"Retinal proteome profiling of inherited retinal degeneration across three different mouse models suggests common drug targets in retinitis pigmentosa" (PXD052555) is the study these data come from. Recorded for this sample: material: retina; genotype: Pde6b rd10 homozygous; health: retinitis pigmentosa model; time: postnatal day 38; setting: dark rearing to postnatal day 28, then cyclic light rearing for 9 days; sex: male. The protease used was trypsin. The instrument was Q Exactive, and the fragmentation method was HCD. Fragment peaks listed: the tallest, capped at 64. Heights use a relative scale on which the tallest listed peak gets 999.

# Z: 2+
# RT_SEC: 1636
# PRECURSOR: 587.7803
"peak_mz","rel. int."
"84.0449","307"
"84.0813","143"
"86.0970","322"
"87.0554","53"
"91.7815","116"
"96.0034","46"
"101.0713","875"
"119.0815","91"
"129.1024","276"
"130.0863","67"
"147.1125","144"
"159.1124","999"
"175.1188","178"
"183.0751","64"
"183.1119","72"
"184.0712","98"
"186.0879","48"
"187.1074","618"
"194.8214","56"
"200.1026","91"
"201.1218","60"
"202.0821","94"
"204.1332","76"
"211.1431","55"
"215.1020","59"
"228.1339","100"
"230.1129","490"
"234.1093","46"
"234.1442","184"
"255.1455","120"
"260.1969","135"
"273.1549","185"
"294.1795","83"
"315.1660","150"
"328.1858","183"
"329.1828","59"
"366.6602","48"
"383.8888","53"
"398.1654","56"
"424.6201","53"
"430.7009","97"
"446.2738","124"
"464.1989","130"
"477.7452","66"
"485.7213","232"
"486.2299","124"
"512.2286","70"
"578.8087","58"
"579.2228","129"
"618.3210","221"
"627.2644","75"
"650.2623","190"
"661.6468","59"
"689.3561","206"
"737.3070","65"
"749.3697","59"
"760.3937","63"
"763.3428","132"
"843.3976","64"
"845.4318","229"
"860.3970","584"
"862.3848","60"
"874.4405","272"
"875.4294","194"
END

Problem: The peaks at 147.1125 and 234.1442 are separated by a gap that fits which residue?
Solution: Gap 87.0317: serine (S), residue mass 87.0320.

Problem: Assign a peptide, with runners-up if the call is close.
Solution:
  SVQPLADDDSK (99%)

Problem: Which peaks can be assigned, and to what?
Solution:
y1: 147.11
y2: 234.14
y4: 464.20
y5: 579.22
y6: 650.26
y7: 763.34
y8: 860.40
y8++: 430.70
b2: 187.11
b3: 315.17
y1-H2O: 129.10
y1-NH3: 130.09
y9-H2O++: 485.72
a2: 159.11
internal-PLADDD: 627.26
immonium Q-NH3: 84.04
immonium K-NH3: 84.08
immonium L/I: 86.10
immonium Q: 101.07

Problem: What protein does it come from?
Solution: Dual specificity calcium/calmodulin-dependent 3',5'-cyclic nucleotide phosphodiesterase 1B (Pde1b, Q01065), residues 442 to 452.